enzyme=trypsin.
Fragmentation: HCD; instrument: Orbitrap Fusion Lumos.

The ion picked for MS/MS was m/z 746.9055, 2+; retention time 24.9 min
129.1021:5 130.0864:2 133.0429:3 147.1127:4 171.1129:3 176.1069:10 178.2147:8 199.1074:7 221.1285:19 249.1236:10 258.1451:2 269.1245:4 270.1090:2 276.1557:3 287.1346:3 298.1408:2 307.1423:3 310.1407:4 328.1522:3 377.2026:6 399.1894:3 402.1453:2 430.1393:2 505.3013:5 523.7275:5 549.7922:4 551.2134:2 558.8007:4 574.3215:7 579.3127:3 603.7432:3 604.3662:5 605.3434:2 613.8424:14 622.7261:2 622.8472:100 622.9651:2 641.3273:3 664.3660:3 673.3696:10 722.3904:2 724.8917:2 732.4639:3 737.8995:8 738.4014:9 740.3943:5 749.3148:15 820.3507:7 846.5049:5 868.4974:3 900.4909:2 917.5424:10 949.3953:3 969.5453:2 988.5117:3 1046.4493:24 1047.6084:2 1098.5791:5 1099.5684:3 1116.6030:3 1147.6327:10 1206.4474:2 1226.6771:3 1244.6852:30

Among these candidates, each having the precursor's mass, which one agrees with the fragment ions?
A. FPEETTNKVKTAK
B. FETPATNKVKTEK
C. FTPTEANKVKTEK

Selected: C, FTPTEANKVKTEK.

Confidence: firm
What each peak is: y1-H2O at 129.1021, y1-NH3 at 130.0864, y1 at 147.1127, int(TP-CO) at 171.1129, int(TP) at 199.1074, a2 at 221.1285, b2 at 249.1236, y2-H2O at 258.1451, y2 at 276.1557, int(PTE-H2O) at 310.1407, int(PTE) at 328.1522, y3 at 377.2026, int(PTEA) at 399.1894, y4 at 505.3013, b10(2+) at 558.8007, y10(2+) at 574.3215, y5 at 604.3662, y11-H2O(2+) at 613.8424, y11(2+) at 622.8472, int(PTEANK) at 641.3273, y12-H2O(2+) at 664.3660, y12(2+) at 673.3696, y6 at 732.4639, prec-H2O(2+) at 737.8995, prec-H2O(2+) iso1 at 738.4014, y7 at 846.5049, y8 at 917.5424, b9 at 988.5117, b10 at 1116.6030, y10 at 1147.6327, y11-H2O at 1226.6771, y11 at 1244.6852